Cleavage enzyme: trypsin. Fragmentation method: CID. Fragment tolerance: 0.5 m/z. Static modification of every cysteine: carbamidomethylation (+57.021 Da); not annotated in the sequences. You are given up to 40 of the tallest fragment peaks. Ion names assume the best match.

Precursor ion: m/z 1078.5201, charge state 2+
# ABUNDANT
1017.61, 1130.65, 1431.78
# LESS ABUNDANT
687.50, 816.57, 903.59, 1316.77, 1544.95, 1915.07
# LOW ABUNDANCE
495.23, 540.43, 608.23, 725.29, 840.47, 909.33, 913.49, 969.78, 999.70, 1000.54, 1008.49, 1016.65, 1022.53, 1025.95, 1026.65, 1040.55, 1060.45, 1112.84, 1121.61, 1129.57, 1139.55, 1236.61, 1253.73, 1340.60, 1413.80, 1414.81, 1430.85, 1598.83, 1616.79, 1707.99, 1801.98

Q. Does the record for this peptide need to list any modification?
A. Yes, this peptide has a heavy SILAC label on R18.

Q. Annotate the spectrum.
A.
- 540.43: y5
- 687.50: y6
- 816.57: y7
- 903.59: y8
- 1017.61: y9
- 1130.65: y10
- 1316.77: y11
- 1431.78: y12
- 1544.95: y13
- 1707.99: y14
- 725.29: b6
- 840.47: b7
- 1026.65: b8
- 1139.55: b9
- 1253.73: b10
- 1340.60: b11
- 1616.79: b13
- 1801.98: b15
- 1915.07: b16
- 999.70: y9-H2O
- 1000.54: y9-NH3
- 1413.80: y12-H2O
- 1414.81: y12-NH3
- 1008.49: b8-H2O
- 1121.61: b9-H2O
- 1236.61: b10-NH3
- 1598.83: b13-H2O

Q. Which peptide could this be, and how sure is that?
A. VSFDYIDWINSEFGQIGR(+10) (99%)

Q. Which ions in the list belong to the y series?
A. y5, y6, y7, y8, y9, y10, y11, y12, y13 and y14.

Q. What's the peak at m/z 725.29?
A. Assignment for m/z 725.29: b6, i.e. the first 6 residues (VSFDYI), charge 1+.

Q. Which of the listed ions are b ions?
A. b6, b7, b8, b9, b10, b11, b13, b15 and b16.

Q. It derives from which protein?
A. Uncharacterized protein (NWMN_0229, A0A0H3K5X4), residues 112 to 129.